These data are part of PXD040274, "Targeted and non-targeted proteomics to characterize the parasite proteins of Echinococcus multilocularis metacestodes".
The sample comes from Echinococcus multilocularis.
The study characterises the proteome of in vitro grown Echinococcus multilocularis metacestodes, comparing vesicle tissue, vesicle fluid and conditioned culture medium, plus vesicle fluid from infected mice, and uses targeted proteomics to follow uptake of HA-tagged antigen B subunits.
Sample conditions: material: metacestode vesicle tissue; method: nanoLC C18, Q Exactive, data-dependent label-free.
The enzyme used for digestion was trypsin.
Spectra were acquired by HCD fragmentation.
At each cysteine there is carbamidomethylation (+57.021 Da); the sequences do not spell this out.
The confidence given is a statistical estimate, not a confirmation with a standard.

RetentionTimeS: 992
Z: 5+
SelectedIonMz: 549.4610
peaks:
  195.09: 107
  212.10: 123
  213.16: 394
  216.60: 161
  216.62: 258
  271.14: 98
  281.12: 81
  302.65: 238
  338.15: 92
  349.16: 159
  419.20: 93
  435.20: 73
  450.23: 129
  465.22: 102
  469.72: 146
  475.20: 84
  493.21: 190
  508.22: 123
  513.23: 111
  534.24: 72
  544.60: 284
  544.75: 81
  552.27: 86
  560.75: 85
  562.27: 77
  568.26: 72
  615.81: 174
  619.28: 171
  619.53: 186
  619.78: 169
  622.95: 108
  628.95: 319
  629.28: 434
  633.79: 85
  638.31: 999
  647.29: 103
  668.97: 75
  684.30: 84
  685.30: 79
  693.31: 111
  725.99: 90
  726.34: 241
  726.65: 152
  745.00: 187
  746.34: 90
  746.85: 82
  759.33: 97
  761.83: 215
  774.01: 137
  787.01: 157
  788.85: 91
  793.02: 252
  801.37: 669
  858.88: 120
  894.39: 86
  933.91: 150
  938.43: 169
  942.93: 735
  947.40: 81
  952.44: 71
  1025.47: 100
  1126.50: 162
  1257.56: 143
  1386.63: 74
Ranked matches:
1. VLGPGSGPGHPAGHHQMTSHYSTSSTR [99%]
Mods: none | Elemental formula: C115H175N39O38S | Mass error: +0.2 ppm | Bond coverage: 17 of 26 | From protein: Major egg antigen p40 (EmuJ_000236400, A0A087W1D6) | Residues: 153-179 | Taxon: Echinococcus multilocularis
Fragment matches: {"y4": 450.23, "y6": 638.31, "y7": 801.37, "y8": 938.43, "y8(2+)": 469.72, "y9": 1025.47, "y9(2+)": 513.23, "y10": 1126.50, "y11": 1257.56, "y11(2+)": 629.28, "y12(2+)": 693.31, "y13(2+)": 761.83, "y13(3+)": 508.22, "y15(2+)": 858.88, "y16(2+)": 894.39, "y17(2+)": 942.93, "y17(3+)": 628.95, "y20(3+)": 725.99, "y21(3+)": 745.00, "y22(3+)": 774.01, "y23(3+)": 793.02, "b2": 213.16, "y12-H2O(2+)": 684.30, "y17-H2O(2+)": 933.91, "int GH": 195.09, "int GPG": 212.10, "int GPGH": 349.16}